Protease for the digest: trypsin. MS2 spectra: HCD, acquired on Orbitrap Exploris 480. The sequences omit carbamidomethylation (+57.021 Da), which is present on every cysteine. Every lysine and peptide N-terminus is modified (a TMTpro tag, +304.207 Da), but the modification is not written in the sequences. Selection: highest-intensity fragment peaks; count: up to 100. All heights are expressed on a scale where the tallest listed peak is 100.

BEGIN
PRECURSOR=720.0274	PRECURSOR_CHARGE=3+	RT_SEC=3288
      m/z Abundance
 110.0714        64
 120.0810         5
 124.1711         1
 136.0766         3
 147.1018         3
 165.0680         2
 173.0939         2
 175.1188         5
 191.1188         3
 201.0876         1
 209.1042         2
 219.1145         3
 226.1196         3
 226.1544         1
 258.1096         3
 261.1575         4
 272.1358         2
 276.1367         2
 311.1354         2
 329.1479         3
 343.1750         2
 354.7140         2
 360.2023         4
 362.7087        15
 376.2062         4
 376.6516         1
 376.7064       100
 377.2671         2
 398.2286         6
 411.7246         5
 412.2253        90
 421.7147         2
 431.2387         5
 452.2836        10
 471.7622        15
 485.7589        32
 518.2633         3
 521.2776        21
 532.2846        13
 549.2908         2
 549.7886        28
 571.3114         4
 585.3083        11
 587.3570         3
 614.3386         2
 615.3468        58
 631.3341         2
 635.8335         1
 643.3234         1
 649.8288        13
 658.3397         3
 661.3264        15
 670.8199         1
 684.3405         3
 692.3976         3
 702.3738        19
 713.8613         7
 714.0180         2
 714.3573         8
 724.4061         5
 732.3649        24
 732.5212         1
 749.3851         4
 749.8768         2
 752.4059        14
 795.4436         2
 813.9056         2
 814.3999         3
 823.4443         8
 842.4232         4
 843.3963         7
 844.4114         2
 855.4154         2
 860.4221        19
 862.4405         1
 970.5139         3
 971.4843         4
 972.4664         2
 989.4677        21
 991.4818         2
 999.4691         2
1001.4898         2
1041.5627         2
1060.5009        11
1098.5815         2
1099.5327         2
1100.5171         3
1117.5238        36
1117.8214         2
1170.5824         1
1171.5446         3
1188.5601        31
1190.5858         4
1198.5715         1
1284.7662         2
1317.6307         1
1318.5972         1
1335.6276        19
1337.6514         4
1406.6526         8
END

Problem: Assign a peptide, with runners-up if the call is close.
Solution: FYHAFAGAEQAETAANR
Estimated confidence: confident

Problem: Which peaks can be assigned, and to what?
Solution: 175.12 -> y1; 360.20 -> y3; 431.24 -> y4; 532.28 -> y5; 661.33 -> y6; 732.36 -> y7; 860.42 -> y8; 989.47 -> y9; 1060.50 -> y10; 1117.52 -> y11; 1188.56 -> y12; 1335.63 -> y13; 452.28 -> b1; 615.35 -> b2; 752.41 -> b3; 376.71 -> b3^2+; 823.44 -> b4; 412.23 -> b4^2+; 970.51 -> b5; 485.76 -> b5^2+; 521.28 -> b6^2+; 549.79 -> b7^2+; 585.31 -> b8^2+; 649.83 -> b9^2+; 713.86 -> b10^2+; 813.91 -> b12^2+; 272.14 -> y2-NH3; 343.18 -> y3-NH3; 643.32 -> y6-H2O; 843.40 -> y8-NH3; 421.71 -> y8-H2O^2+; 1171.54 -> y12-NH3; 1317.63 -> y13-H2O; 1318.60 -> y13-NH3; 855.42 -> b13-H2O^2+; 587.36 -> a2; 724.41 -> a3; 795.44 -> a4; 714.02 -> prec-H2O^3+; 714.36 -> prec-NH3^3+; 173.09 -> int TA; 191.12 -> int AF-CO; 201.09 -> int AE; 209.10 -> int HA; 219.11 -> int AF; 258.11 -> int EQ; 276.14 -> int FAG; 311.14 -> int AEQ-H2O; 329.15 -> int AEQ; 110.07 -> imm(H); 120.08 -> imm(F); 136.08 -> imm(Y); 814.40 -> b12^2+ iso1; 844.41 -> y8-NH3 iso1

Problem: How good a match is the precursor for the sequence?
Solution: Calculated m/z 720.0261 implies an error of +1.8 ppm.

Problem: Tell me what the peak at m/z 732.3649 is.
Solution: mz=732.3649; ion=y7; description=the last 7 residues (AETAANR), charge 1+